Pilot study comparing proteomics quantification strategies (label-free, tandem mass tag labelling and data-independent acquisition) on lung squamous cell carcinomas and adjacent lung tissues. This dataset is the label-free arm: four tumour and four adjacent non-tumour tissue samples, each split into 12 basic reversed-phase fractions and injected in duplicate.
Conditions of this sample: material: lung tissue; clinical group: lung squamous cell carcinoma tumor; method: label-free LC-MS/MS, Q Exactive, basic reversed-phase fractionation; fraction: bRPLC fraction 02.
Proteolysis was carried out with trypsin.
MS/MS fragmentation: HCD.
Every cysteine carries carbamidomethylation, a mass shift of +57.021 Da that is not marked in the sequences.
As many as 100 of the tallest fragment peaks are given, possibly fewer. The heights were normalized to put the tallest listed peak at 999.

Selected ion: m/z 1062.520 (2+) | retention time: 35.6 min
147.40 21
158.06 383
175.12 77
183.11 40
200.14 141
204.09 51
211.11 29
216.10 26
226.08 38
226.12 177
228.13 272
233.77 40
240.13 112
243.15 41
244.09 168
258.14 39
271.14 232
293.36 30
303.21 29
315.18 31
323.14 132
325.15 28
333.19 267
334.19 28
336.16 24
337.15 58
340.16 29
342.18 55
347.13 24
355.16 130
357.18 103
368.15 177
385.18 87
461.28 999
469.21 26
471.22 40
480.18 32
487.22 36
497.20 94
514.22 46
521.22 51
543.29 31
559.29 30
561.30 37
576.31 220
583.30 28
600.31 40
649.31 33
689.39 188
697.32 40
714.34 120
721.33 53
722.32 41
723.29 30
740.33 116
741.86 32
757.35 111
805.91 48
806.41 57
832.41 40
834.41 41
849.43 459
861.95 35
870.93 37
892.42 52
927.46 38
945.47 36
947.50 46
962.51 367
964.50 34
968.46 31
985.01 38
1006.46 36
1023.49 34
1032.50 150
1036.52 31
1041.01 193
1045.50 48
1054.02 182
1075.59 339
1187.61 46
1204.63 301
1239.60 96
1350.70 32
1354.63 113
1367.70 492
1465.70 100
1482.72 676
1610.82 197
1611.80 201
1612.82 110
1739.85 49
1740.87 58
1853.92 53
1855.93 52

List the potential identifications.
1. [Carbamyl]-NLNEKDYELLCLDGTRK - confident, 99%

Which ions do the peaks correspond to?
| m/z | ion |
|---|---|
| 158.06 | b1 |
| 200.14 | int LN-CO |
| 216.10 | int NE-CO |
| 226.08 | int NE-H2O |
| 228.13 | int LN |
| 240.13 | int EK-H2O |
| 243.15 | a2 |
| 244.09 | int NE |
| 258.14 | int EK |
| 271.14 | b2 |
| 303.21 | y2 |
| 357.18 | int LNE |
| 368.15 | b3-NH3 |
| 385.18 | b3 |
| 461.28 | y4 |
| 497.20 | b4-NH3 |
| 514.22 | b4 |
| 521.22 | int DYEL |
| 559.29 | y5-NH3 |
| 576.31 | y5 |
| 689.39 | y6 |
| 740.33 | b6-NH3 |
| 741.86 | y12 2+ |
| 757.35 | b6 |
| 805.91 | y13 2+ |
| 806.41 | y13 2+ M+1 |
| 849.43 | y7 |
| 927.46 | y15 2+ |
| 945.47 | y8-NH3 |
| 962.51 | y8 |
| 1075.59 | y9 |
| 1187.61 | y10-NH3 |
| 1204.63 | y10 |
| 1367.70 | y11 |
| 1465.70 | y12-NH3 |
| 1482.72 | y12 |
| 1610.82 | y13 |
| 1739.85 | y14 |
| 1740.87 | y14 M+1 |
| 1853.92 | y15 |

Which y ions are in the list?
y2, y4, y5, y6, y7, y8, y9, y10, y11, y12, y13, y14 and y15.

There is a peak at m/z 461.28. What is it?
The peak at m/z 461.28 belongs to y4, i.e. the last 4 residues (GTRK), charge 1+.

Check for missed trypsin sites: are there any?
The missed-cleavage count is 2, with no cut after K5 and R16.